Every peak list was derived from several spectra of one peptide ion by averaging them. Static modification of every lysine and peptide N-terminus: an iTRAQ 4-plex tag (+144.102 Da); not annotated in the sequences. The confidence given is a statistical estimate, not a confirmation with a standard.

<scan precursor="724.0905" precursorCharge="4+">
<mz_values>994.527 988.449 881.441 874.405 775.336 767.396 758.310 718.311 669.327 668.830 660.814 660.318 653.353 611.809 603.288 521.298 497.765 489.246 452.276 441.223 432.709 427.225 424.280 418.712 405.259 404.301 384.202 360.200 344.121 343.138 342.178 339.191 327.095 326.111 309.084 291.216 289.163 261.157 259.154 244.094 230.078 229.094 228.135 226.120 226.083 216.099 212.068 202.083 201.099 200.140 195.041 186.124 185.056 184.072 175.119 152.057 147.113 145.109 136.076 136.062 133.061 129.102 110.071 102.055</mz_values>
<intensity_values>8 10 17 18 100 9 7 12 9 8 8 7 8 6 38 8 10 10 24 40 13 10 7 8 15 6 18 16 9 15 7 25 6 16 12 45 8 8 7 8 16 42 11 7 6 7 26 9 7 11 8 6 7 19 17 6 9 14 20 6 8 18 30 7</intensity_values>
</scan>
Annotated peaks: y(1) +R 175.12, y(2) +N 289.16, y(3) +A 360.20, y(4) +E 489.25, y(5) +N 603.29, y(6) +D 718.31, y(7) +G 775.34, y(8) +V 874.41, y(9) +N 988.45, b(2) +GH 339.19, b(3) +I 452.28, b(5) +SN 653.35, b(6) +N 767.40, b(6)++ 384.20, b(7) +N 881.44, b(7)++ 441.22, b(8) +I 994.53, b(8)++ 497.77, b(10)++ +NN 611.81, b(11)++ +N 668.83, y(7)-NH3 758.31, b(4)-H2O 521.30, b(7)-NH3++ 432.71, b(11)-NH3++ 660.32, a(3) 424.28, SN-H2O internal 184.07, NI-CO internal 200.14, NN-CO internal 201.10, SN internal 202.08, NE-CO internal 216.10, NE-H2O internal 226.08, NI internal 228.14, NN internal 229.09, DN internal 230.08, NE internal 244.09, NNI internal 342.18, NNN internal 343.14, imm. E 102.06, imm. H 110.07, intact tag 145.11, b(11)-NH3++ M+1 660.81, b(11)++ M+1 669.33
Likeliest peptide: GHISNNNINNNINNNNNVGDNEANR, 99%
Mods: only the fixed ones | Chemical formula: C110[13C]3H181N44[15N]O45 | Calculated mass: 2892.3329 Da | Matched intensity: 72% | Cleavages seen: 17 of 24 | Residues the ladder does not order: G1-H2, S4-N5, I12-N16

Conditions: The sample originates from Plasmodium falciparum. Peptide fragmentation: HCD.